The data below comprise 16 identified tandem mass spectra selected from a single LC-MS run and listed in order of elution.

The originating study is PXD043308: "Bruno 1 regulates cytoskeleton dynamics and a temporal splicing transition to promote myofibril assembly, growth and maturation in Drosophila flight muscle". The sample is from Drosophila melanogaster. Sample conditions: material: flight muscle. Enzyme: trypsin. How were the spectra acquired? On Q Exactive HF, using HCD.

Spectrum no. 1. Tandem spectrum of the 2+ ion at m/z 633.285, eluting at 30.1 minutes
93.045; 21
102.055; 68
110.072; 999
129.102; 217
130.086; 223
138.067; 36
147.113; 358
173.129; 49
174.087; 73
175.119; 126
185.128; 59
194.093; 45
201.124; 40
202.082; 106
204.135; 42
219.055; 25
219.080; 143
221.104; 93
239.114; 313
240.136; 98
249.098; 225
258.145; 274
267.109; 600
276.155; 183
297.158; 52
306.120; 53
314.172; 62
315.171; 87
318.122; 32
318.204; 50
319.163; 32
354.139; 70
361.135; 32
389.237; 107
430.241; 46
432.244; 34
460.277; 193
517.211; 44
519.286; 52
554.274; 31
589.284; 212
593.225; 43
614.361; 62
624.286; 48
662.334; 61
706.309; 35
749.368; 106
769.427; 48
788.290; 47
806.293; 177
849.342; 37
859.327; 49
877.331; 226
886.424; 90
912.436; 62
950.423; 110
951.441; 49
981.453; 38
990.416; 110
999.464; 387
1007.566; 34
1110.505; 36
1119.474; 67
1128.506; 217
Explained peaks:
m/z 147.113: y1
m/z 276.155: y2
m/z 389.237: y3
m/z 460.277: y4
m/z 662.334: y6
m/z 749.368: y7
m/z 912.436: y8
m/z 999.464: y9
m/z 1128.506: y10
m/z 267.109: b2
m/z 354.139: b3
m/z 517.211: b4
m/z 806.293: b7
m/z 877.331: b8
m/z 990.416: b9
m/z 129.102: y1-H2O
m/z 130.086: y1-NH3
m/z 258.145: y2-H2O
m/z 981.453: y9-H2O
m/z 1110.505: y10-H2O
m/z 249.098: b2-H2O
m/z 788.290: b7-H2O
m/z 859.327: b8-H2O
m/z 239.114: a2
m/z 849.342: a8
m/z 624.286: precursor-H2O++
m/z 185.128: internal-AL
m/z 314.172: internal-ALE
m/z 361.135: internal-SSDA
m/z 102.055: immonium E
m/z 110.072: immonium H
Proposed sequence: HESYSSDALEK (prob. 99%)
Matched intensity: 73% | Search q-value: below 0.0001 | Protein match: DNA-binding protein modulo (mod, P13469)

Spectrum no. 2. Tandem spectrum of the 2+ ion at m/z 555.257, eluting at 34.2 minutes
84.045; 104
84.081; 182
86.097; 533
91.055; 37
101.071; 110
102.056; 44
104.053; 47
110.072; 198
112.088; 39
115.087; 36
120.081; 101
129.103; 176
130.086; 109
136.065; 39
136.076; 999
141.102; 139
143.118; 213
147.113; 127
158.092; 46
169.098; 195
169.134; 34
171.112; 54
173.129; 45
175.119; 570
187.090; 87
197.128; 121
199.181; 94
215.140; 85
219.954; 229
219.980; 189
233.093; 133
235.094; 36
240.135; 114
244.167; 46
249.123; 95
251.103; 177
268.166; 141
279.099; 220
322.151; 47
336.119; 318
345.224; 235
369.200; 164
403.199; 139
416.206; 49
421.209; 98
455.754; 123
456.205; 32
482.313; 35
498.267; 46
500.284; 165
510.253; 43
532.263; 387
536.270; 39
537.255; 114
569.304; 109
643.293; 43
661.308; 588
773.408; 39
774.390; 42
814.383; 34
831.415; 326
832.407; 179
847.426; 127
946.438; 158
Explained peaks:
m/z 175.119: y1
m/z 369.200: y3
m/z 532.263: y4
m/z 661.308: y5
m/z 774.390: y6
m/z 831.415: y7
m/z 416.206: y7++
m/z 946.438: y8
m/z 279.099: b2
m/z 336.119: b3
m/z 158.092: y1-NH3
m/z 643.293: y5-H2O
m/z 322.151: y5-H2O++
m/z 814.383: y7-NH3
m/z 251.103: a2
m/z 143.118: internal-GI-CO
m/z 171.112: internal-GI
m/z 84.045: immonium E-H2O
m/z 86.097: immonium L/I
m/z 102.056: immonium E
m/z 110.072: immonium H
m/z 112.088: immonium R-NH3
m/z 136.076: immonium Y
Proposed sequence: YDGIEYGHR (prob. 99%)
Matched intensity: 56% | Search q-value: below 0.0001 | Protein match: Glutamyl-tRNA(Gln) amidotransferase subunit A, mitochondrial (GatA, Q9VE09)

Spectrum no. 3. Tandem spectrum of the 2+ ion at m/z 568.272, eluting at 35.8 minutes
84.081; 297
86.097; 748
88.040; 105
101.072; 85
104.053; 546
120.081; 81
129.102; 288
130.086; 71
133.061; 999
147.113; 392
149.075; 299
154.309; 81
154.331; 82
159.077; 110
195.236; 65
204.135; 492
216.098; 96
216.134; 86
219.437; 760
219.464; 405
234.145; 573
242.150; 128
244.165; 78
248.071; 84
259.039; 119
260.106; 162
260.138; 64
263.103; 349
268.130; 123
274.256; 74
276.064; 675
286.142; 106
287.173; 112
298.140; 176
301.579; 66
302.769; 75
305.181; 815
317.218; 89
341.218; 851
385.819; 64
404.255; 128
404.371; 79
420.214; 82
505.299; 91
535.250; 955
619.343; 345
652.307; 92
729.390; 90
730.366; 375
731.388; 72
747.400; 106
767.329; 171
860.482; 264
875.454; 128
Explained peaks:
m/z 147.113: y1
m/z 204.135: y2
m/z 317.218: y3
m/z 404.255: y4
m/z 505.299: y5
m/z 619.343: y6
m/z 747.400: y7
m/z 860.482: y8
m/z 276.064: b2
m/z 129.102: y1-H2O
m/z 130.086: y1-NH3
m/z 729.390: y7-H2O
m/z 730.366: y7-NH3
m/z 88.040: a1
m/z 248.071: a2
m/z 84.081: immonium K-NH3
m/z 86.097: immonium L/I
m/z 101.072: immonium Q
Proposed sequence: DC(cam)LQNTSIGK (prob. 99%)
Matched intensity: 34% | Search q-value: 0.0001 | Protein match: Su(P) protein (mPges2, O77287)

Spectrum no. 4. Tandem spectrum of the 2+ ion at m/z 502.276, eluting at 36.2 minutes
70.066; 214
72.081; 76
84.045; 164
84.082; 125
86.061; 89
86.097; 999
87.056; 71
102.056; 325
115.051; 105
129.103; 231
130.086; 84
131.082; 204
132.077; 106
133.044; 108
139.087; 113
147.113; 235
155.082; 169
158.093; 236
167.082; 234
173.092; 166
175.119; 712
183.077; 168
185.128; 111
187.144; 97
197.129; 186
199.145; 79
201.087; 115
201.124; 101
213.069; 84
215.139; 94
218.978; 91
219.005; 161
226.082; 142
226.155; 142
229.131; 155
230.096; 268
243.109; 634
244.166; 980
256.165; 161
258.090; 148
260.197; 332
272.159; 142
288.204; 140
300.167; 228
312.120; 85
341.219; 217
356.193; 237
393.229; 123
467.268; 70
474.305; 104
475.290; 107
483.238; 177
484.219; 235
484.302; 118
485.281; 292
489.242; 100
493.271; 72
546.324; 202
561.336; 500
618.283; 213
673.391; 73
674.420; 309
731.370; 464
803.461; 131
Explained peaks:
m/z 147.113: y1
m/z 475.290: y4
m/z 546.324: y5
m/z 115.051: b2
m/z 129.103: y1-H2O
m/z 130.086: y1-NH3
m/z 226.082: b3-H2O
m/z 87.056: a2
m/z 493.271: precursor-H2O++
m/z 84.045: immonium E-H2O
m/z 84.082: immonium K-NH3
m/z 86.097: immonium L/I
m/z 102.056: immonium E
Proposed sequence: GGETIASLQK (prob. 90%)
Matched intensity: 21% | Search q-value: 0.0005

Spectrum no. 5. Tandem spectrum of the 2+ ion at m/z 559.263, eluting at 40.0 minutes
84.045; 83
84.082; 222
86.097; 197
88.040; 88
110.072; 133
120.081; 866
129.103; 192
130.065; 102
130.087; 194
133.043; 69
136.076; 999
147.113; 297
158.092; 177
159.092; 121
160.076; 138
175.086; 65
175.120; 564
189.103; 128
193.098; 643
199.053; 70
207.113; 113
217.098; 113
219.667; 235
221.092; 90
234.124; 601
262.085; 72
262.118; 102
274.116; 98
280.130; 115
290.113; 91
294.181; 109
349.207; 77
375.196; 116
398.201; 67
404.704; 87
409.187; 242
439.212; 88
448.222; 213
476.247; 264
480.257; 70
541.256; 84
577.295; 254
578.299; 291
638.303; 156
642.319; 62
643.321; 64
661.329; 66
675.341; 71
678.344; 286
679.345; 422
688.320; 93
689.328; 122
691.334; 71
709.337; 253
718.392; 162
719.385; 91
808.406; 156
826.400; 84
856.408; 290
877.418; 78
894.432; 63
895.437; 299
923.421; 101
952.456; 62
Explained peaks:
m/z 147.113: y1
m/z 349.207: y3
m/z 638.303: y6
m/z 709.337: y7
m/z 856.408: y8
m/z 262.118: b2
m/z 409.187: b3
m/z 129.103: y1-H2O
m/z 130.087: y1-NH3
m/z 691.334: y7-H2O
m/z 234.124: a2
m/z 84.082: immonium K-NH3
m/z 88.040: immonium D
m/z 120.081: immonium F
Proposed sequence: NFFASSDTTK (prob. 99%)
Matched intensity: 30% | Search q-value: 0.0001

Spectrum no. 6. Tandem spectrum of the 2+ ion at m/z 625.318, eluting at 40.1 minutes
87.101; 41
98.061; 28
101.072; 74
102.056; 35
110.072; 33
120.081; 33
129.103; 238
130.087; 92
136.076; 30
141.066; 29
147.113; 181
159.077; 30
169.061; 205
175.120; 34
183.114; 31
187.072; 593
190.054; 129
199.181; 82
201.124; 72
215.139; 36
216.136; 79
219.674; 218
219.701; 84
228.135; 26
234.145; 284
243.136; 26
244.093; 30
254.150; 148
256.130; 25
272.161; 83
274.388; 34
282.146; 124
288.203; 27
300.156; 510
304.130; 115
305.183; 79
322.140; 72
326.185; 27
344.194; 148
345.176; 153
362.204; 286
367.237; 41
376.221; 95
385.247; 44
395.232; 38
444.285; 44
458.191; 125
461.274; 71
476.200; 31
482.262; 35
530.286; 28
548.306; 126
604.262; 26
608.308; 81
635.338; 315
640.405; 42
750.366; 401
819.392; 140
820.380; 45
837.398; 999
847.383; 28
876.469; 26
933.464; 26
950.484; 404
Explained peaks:
m/z 147.113: y1
m/z 234.145: y2
m/z 362.204: y3
m/z 461.274: y4
m/z 548.306: y5
m/z 635.338: y6
m/z 750.366: y7
m/z 837.398: y8
m/z 950.484: y9
m/z 187.072: b2
m/z 300.156: b3
m/z 129.103: y1-H2O
m/z 130.087: y1-NH3
m/z 216.136: y2-H2O
m/z 344.194: y3-H2O
m/z 345.176: y3-NH3
m/z 819.392: y8-H2O
m/z 169.061: b2-H2O
m/z 282.146: b3-H2O
m/z 395.232: b4-H2O
m/z 482.262: b5-H2O
m/z 102.056: a1
m/z 159.077: a2
m/z 272.161: a3
m/z 183.114: internal-LS-H2O
m/z 201.124: internal-LS
m/z 228.135: internal-VQ
m/z 101.072: immonium Q
Proposed sequence: EGLLSDSSVQSK (prob. 99%)
Matched intensity: 74% | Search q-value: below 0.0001

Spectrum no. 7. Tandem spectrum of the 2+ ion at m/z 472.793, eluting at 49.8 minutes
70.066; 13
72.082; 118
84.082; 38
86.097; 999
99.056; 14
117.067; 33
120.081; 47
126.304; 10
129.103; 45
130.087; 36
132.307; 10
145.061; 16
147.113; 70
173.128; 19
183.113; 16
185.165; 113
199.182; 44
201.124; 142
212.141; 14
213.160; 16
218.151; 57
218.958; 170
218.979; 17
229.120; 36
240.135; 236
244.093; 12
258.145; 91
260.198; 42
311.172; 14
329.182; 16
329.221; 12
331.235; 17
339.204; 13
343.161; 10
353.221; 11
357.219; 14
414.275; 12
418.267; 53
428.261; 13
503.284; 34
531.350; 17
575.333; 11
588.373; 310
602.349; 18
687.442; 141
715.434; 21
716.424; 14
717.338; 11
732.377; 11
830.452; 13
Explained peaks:
m/z 147.113: y1
m/z 218.151: y2
m/z 331.235: y3
m/z 418.267: y4
m/z 531.350: y5
m/z 588.373: y6
m/z 687.442: y7
m/z 145.061: b2
m/z 258.145: b3
m/z 129.103: y1-H2O
m/z 130.087: y1-NH3
m/z 201.124: y2-NH3
m/z 240.135: b3-H2O
m/z 339.204: b4-H2O
m/z 117.067: a2
m/z 185.165: internal-LV-CO
m/z 213.160: internal-LV
m/z 72.082: immonium V
m/z 84.082: immonium K-NH3
m/z 86.097: immonium L/I
Proposed sequence: GSLVGLSLAK (prob. 99%)
Matched intensity: 78% | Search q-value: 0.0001 | Protein match: Complex I assembly factor Egm, mitochondrial (Egm, Q5U117)

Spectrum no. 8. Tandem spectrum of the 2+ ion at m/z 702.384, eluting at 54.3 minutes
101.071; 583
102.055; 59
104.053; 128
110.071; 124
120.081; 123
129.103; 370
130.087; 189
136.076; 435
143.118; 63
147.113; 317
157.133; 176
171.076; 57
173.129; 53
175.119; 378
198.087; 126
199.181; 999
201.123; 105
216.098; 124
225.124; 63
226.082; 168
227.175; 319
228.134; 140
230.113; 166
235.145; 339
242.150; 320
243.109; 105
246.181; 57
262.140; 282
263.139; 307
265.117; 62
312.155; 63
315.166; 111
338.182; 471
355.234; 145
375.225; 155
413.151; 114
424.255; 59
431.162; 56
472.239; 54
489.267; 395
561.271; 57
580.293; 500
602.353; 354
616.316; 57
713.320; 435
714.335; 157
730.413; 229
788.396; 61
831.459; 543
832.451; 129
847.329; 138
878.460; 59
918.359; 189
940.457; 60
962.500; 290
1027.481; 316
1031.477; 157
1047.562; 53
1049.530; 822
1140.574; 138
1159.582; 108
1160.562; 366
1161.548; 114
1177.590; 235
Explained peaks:
m/z 147.113: y1
m/z 262.140: y2
m/z 375.225: y3
m/z 489.267: y4
m/z 602.353: y5
m/z 730.413: y6
m/z 831.459: y7
m/z 962.500: y8
m/z 1049.530: y9
m/z 1177.590: y10
m/z 227.175: b2
m/z 355.234: b3
m/z 129.103: y1-H2O
m/z 130.087: y1-NH3
m/z 472.239: y4-NH3
m/z 1159.582: y10-H2O
m/z 1160.562: y10-NH3
m/z 580.293: y10-H2O++
m/z 424.255: b4-H2O
m/z 199.181: a2
m/z 198.087: internal-QS-H2O
m/z 216.098: internal-QS
m/z 228.134: internal-LN
m/z 230.113: internal-TQ
m/z 242.150: internal-LQ
m/z 101.071: immonium Q
m/z 104.053: immonium M
Proposed sequence: LLQSMTQLNLDK (prob. 99%)
Matched intensity: 60% | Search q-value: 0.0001 | Protein match: GH07821p (mRpS22, Q9VAY9)

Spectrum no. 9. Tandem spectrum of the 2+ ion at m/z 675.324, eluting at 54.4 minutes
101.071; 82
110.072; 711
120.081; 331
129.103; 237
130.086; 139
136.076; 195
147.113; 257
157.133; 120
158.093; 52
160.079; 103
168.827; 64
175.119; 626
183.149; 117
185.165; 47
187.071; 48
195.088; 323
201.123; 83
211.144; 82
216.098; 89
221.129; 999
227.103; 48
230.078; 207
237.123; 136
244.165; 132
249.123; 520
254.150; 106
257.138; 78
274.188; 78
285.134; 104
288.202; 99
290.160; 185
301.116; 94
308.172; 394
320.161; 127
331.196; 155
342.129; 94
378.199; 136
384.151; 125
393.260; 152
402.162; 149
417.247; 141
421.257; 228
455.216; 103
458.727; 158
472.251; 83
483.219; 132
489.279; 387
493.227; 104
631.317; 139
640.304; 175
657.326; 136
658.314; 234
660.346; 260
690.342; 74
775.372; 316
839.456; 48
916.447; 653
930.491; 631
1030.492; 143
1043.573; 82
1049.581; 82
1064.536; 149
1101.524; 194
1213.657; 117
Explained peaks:
m/z 147.113: y1
m/z 244.165: y2
m/z 331.196: y3
m/z 690.342: y6
m/z 916.447: y8
m/z 458.727: y8++
m/z 1030.492: y9
m/z 1101.524: y10
m/z 249.123: b2
m/z 320.161: b3
m/z 129.103: y1-H2O
m/z 130.086: y1-NH3
m/z 221.129: a2
m/z 342.129: internal-PED
m/z 455.216: internal-PEDL
m/z 120.081: immonium F
Proposed sequence: TFANPEDLMSPK (prob. 99%)
Matched intensity: 34% | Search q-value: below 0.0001
Another precursor seems to contribute: DGGAPISSYIIEK/2 at m/z 675.35, with b3 230.078, b4 301.116, y7 839.456, y9 1049.581

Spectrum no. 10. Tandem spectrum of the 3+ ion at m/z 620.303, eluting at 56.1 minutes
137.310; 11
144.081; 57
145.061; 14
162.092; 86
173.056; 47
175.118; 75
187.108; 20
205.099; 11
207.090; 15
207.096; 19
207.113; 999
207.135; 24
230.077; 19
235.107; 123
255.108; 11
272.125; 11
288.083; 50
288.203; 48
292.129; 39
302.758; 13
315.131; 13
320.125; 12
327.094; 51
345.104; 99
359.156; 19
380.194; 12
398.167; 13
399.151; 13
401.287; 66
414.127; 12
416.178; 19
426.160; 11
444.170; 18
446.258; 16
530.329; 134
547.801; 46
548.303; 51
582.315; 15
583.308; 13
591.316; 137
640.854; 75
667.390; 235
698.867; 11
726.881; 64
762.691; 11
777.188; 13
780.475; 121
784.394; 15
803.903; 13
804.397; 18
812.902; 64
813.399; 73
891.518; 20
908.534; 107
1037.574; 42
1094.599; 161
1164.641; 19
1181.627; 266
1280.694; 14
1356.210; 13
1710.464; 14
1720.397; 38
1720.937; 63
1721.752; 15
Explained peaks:
m/z 175.118: y1
m/z 288.203: y2
m/z 401.287: y3
m/z 530.329: y4
m/z 667.390: y5
m/z 780.475: y6
m/z 908.534: y7
m/z 1037.574: y8
m/z 1094.599: y9
m/z 547.801: y9++
m/z 1181.627: y10
m/z 591.316: y10++
m/z 1280.694: y11
m/z 640.854: y11++
m/z 726.881: y13++
m/z 784.394: y14++
m/z 812.902: y15++
m/z 235.107: b2
m/z 292.129: b3
m/z 446.258: y7-NH3++
m/z 582.315: y10-H2O++
m/z 803.903: y15-H2O++
m/z 804.397: y15-NH3++
m/z 207.113: a2
m/z 145.061: internal-SG
m/z 173.056: internal-GD
m/z 187.108: internal-VS
m/z 205.099: internal-FG
m/z 230.077: internal-GDG
m/z 272.125: internal-GDV
m/z 288.083: internal-DGD
m/z 315.131: internal-GEQ
m/z 320.125: internal-FGD
m/z 345.104: internal-GDGD
m/z 359.156: internal-GDVS
m/z 380.194: internal-LHE
m/z 548.303: y9++ iso1
m/z 813.399: y15++ iso1
Proposed sequence: SFGDGDVSGEQLHEILR (prob. 99%)
Matched intensity: 85% | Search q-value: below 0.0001 | Protein match: Glycerol-3-phosphate dehydrogenase (Gpo1, Q7K569)

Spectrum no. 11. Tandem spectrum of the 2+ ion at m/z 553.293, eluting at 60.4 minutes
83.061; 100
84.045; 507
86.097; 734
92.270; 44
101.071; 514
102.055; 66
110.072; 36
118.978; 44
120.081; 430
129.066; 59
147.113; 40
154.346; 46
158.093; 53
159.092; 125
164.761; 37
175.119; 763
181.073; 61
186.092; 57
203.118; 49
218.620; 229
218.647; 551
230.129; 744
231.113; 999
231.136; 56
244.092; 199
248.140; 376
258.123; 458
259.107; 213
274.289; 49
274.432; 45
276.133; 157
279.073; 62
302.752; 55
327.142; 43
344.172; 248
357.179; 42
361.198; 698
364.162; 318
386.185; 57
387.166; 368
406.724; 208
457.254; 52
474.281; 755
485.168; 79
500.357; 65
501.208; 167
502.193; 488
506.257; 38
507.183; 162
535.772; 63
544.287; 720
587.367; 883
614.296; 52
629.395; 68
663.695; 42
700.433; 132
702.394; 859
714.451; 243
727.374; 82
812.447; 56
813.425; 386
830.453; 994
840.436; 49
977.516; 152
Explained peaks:
m/z 175.119: y1
m/z 361.198: y2
m/z 474.281: y3
m/z 587.367: y4
m/z 702.394: y5
m/z 830.453: y6
m/z 977.516: y7
m/z 276.133: b2
m/z 158.093: y1-NH3
m/z 344.172: y2-NH3
m/z 457.254: y3-NH3
m/z 812.447: y6-H2O
m/z 813.425: y6-NH3
m/z 406.724: y6-H2O++
m/z 258.123: b2-H2O
m/z 259.107: b2-NH3
m/z 386.185: b3-H2O
m/z 387.166: b3-NH3
m/z 501.208: b4-H2O
m/z 502.193: b4-NH3
m/z 614.296: b5-H2O
m/z 727.374: b6-H2O
m/z 101.071: a1
m/z 248.140: a2
m/z 544.287: precursor-H2O++
m/z 244.092: internal-QD
m/z 357.179: internal-QDL
m/z 84.045: immonium Q-NH3
m/z 86.097: immonium L/I
m/z 120.081: immonium F
m/z 159.092: immonium W
Proposed sequence: QFQDLLWR (prob. 99%)
Matched intensity: 71% | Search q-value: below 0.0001 | Protein match: Large ribosomal subunit protein mL46 (mRpL46, Q9W086)

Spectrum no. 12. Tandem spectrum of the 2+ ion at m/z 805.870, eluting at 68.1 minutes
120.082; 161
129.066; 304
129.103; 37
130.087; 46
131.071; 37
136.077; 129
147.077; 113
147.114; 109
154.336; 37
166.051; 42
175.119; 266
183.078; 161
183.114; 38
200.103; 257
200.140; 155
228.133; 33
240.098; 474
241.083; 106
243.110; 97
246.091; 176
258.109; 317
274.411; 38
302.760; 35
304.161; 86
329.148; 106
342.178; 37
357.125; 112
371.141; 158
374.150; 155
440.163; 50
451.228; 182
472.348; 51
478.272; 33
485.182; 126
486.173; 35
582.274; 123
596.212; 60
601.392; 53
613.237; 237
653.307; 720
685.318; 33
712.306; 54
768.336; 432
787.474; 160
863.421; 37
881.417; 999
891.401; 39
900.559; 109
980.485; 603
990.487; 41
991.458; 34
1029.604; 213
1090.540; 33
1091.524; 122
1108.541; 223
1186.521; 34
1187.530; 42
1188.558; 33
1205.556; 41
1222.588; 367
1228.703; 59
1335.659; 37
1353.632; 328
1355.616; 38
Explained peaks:
m/z 175.119: y1
m/z 304.161: y2
m/z 451.228: y3
m/z 582.274: y4
m/z 653.307: y5
m/z 768.336: y6
m/z 881.417: y7
m/z 980.485: y8
m/z 1108.541: y9
m/z 1222.588: y10
m/z 1353.632: y11
m/z 258.109: b2
m/z 863.421: y7-H2O
m/z 1090.540: y9-H2O
m/z 1091.524: y9-NH3
m/z 1205.556: y10-NH3
m/z 240.098: b2-H2O
m/z 241.083: b2-NH3
m/z 371.141: b3-H2O
m/z 485.182: b4-H2O
m/z 486.173: b4-NH3
m/z 613.237: b5-H2O
m/z 712.306: b6-H2O
m/z 200.140: internal-QV-CO
m/z 228.133: internal-QV
m/z 243.110: internal-NQ
m/z 246.091: internal-MN
m/z 342.178: internal-NQV
m/z 374.150: internal-QMN
m/z 120.082: immonium F
Proposed sequence: EQMNQVLDAMFER (prob. 99%)
Matched intensity: 72% | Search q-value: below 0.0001 | Protein match: cAMP-dependent protein kinase type II regulatory subunit (Pka-R2, P81900)

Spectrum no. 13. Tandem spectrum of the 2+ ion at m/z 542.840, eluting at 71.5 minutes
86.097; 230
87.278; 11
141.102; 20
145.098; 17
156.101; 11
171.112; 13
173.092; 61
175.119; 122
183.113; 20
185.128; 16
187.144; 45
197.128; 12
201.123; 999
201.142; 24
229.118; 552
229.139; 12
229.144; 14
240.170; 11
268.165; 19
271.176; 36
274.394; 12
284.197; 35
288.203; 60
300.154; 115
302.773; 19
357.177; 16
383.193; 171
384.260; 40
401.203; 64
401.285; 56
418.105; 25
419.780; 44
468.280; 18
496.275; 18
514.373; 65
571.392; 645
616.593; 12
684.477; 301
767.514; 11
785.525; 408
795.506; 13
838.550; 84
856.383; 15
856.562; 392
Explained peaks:
m/z 175.119: y1
m/z 288.203: y2
m/z 401.285: y3
m/z 514.373: y4
m/z 571.392: y5
m/z 684.477: y6
m/z 785.525: y7
m/z 856.562: y8
m/z 229.118: b2
m/z 300.154: b3
m/z 401.203: b4
m/z 271.176: y2-NH3
m/z 384.260: y3-NH3
m/z 767.514: y7-H2O
m/z 838.550: y8-H2O
m/z 419.780: y8-H2O++
m/z 383.193: b4-H2O
m/z 496.275: b5-H2O
m/z 201.123: a2
m/z 145.098: internal-AT-CO
m/z 171.112: internal-IG
m/z 173.092: internal-AT
m/z 185.128: internal-LA
m/z 284.197: internal-IGL
m/z 86.097: immonium L/I
Proposed sequence: DLATIGLLLR (prob. 99%)
Matched intensity: 93% | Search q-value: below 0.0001 | Protein match: Titin (sls, Q9I7U4)

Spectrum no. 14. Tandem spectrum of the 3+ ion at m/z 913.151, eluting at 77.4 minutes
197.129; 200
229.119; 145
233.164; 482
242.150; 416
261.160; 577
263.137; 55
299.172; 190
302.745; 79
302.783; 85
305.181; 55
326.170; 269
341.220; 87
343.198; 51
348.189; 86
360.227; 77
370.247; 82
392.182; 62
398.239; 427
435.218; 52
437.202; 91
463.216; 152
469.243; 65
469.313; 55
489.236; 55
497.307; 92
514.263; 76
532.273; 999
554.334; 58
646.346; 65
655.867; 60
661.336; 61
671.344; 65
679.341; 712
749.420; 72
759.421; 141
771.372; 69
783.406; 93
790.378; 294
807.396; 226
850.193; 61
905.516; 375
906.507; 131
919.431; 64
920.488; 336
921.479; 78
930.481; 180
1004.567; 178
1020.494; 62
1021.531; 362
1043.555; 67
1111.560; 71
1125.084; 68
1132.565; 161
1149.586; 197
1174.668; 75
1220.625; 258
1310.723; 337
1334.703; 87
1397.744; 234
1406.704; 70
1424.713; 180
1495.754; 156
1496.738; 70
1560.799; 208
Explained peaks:
m/z 305.181: y3
m/z 646.346: y6
m/z 783.406: y7
m/z 930.481: y8
m/z 1043.555: y9
m/z 1310.723: y12
m/z 655.867: y12++
m/z 1397.744: y13
m/z 1560.799: y14
m/z 1125.084: y20++
m/z 261.160: b2
m/z 360.227: b3
m/z 233.164: a2
m/z 326.170: internal-VEP
m/z 392.182: internal-LDY
m/z 489.236: internal-PLDY
Proposed sequence: LFVEPLDYSIYSPGLIFHNNITGK (prob. 90%)
Matched intensity: 26% | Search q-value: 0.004

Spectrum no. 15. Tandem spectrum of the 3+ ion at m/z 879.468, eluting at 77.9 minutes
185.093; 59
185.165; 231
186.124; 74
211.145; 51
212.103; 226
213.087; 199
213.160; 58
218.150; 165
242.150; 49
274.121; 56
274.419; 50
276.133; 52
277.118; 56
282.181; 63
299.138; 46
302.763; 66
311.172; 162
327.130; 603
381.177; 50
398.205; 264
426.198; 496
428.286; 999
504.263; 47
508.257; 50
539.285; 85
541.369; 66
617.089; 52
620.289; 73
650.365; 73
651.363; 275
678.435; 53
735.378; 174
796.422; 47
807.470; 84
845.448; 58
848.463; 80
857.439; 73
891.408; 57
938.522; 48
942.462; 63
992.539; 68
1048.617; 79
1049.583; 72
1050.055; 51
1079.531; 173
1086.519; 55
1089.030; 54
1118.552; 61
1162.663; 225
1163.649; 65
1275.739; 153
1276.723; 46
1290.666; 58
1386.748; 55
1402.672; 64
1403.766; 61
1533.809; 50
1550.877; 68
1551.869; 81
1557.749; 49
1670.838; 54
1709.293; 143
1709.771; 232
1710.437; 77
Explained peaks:
m/z 218.150: y2
m/z 428.286: y4
m/z 541.369: y5
m/z 678.435: y6
m/z 807.470: y7
m/z 1048.617: y9
m/z 1162.663: y10
m/z 1275.739: y11
m/z 1550.877: y13
m/z 992.539: y17++
m/z 213.087: b2
m/z 327.130: b3
m/z 426.198: b4
m/z 539.285: b5
m/z 1086.519: b10
m/z 185.093: a2
m/z 299.138: a3
m/z 398.205: a4
m/z 185.165: internal-VI-CO
m/z 211.145: internal-IP
m/z 212.103: internal-PN
m/z 213.160: internal-VI
m/z 242.150: internal-QL
m/z 276.133: internal-QF
m/z 282.181: internal-PLA
m/z 311.172: internal-PNV
m/z 1551.869: y13 iso1
Proposed sequence: DPNVINGFTQFQLNLQEHIPLAK (prob. 99%)
Matched intensity: 62% | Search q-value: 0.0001

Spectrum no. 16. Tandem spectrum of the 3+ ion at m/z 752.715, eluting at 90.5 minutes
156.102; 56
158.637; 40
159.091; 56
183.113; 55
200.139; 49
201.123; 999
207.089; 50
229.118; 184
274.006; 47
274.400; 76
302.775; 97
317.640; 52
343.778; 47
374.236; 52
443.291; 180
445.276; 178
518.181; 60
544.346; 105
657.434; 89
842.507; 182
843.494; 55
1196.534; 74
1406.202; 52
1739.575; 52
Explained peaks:
m/z 374.236: y3
m/z 445.276: y4
m/z 544.346: y5
m/z 657.434: y6
m/z 842.507: y8
m/z 229.118: b2
m/z 1196.534: b10
m/z 201.123: a2
m/z 159.091: immonium W
Proposed sequence: DIDSWEIHEAFAGQIVANLK (prob. 90%)
Matched intensity: 66% | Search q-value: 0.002 | Protein match: acetyl-CoA C-acyltransferase (Mtpbeta, O77466)